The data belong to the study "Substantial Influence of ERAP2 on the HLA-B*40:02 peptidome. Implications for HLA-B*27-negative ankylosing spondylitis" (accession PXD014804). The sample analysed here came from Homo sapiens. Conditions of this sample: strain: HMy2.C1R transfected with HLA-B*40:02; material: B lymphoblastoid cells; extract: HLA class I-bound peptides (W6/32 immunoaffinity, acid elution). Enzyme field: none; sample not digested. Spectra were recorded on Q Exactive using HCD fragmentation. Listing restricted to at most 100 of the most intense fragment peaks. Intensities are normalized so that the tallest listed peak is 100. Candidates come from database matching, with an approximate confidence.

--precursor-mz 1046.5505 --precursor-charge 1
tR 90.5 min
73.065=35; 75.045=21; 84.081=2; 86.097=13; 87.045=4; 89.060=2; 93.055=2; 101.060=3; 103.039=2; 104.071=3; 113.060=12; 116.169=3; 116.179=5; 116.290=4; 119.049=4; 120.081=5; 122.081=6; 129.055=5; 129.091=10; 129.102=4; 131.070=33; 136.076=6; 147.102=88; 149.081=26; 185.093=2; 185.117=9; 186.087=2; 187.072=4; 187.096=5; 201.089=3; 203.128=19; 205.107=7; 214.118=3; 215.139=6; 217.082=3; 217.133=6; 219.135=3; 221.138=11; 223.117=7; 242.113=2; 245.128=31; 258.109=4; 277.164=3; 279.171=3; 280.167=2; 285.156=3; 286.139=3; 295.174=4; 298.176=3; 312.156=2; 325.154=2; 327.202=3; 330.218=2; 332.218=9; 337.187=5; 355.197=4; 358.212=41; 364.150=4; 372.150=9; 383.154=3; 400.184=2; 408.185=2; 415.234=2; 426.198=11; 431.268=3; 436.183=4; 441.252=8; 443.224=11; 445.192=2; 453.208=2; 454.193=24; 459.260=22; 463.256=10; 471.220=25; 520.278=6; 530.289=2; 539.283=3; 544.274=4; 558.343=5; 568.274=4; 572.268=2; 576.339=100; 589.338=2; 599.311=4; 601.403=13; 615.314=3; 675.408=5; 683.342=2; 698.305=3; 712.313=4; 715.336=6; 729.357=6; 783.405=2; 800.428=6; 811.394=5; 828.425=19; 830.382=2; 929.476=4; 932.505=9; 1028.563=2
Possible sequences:
- GEANVPFITV | 99%
Modifications: none | Theoretical neutral mass: 1045.5444 Da | Precursor error: -1.1 ppm | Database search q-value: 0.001 | Protein match: Mitochondrial inner membrane m-AAA protease component AFG3L2 (AFG3L2, Q9Y4W6) | Position in protein: 363-372 | Species: Homo sapiens
Marked peaks:
| m/z | ion |
|---|---|
| 219.135 | y2 |
| 332.218 | y3 |
| 576.339 | y5 |
| 675.408 | y6 |
| 187.072 | b2 |
| 258.109 | b3 |
| 372.150 | b4 |
| 471.220 | b5 |
| 568.274 | b6 |
| 715.336 | b7 |
| 828.425 | b8 |
| 929.476 | b9 |
| 453.208 | b5-H2O |
| 454.193 | b5-NH3 |
| 811.394 | b8-NH3 |
| 443.224 | a5 |
| 800.428 | a8 |
| 285.156 | internal ANV |
| 358.212 | internal PFI |
| 459.260 | internal PFIT |
| 86.097 | imm L/I |
| 120.081 | imm F |